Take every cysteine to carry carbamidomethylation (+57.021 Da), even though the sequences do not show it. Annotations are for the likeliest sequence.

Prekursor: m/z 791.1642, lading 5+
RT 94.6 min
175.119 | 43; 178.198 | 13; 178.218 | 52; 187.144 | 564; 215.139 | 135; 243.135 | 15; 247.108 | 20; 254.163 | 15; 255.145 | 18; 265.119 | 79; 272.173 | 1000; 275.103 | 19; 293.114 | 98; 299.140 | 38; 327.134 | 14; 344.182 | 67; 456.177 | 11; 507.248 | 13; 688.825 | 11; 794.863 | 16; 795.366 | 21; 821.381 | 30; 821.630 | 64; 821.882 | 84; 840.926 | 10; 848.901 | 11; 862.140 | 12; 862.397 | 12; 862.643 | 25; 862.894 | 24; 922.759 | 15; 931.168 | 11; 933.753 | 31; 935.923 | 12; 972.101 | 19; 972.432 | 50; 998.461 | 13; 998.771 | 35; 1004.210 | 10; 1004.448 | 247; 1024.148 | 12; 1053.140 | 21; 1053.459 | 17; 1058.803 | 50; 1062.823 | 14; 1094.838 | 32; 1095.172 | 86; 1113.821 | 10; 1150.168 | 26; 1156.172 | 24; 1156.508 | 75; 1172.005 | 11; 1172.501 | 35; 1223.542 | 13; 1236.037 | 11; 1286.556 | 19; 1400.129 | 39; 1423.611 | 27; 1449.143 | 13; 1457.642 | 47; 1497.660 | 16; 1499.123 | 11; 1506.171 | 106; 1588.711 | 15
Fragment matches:
y1: 175.119
y2: 272.173
y25+++: 1024.148
y27+++: 1094.838
b2: 215.139
b3: 344.182
b4: 507.248
y2-H2O: 254.163
y2-NH3: 255.145
a2: 187.144
internal-IE: 243.135
internal-YT-H2O: 247.108
internal-YT: 265.119
internal-EY-H2O: 275.103
internal-EY: 293.114
internal-YY-CO: 299.140
internal-YY: 327.134
internal-EYY: 456.177
y27+++ M+1: 1095.172
Peptide candidates:
1. TIEYYPN(+0.98)GGLTKNYCRNPDAEIRPWCYTMDPR - 40%
2. TIEYYPNGGLTKN(+0.98)YCRNPDAEIRPWCYTMDPR - 10%
3. TIEYYPNGGLTKNYCRN(+0.98)PDAEIRPWCYTMDPR - 5%
Same sequence; the site is what is uncertain.
Observed mass: 3950.785 Da

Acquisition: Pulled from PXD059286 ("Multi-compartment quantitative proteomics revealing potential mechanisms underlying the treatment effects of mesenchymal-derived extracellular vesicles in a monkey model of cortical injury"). Sample organism: Macaca mulatta. Experimental condition: material: depleted plasma; health: cortical injury of primary motor cortex; time: 14 days after injury (before second infusion). Peptides were generated by digestion with trypsin. MS2 spectra: HCD, acquired on Orbitrap Fusion Lumos.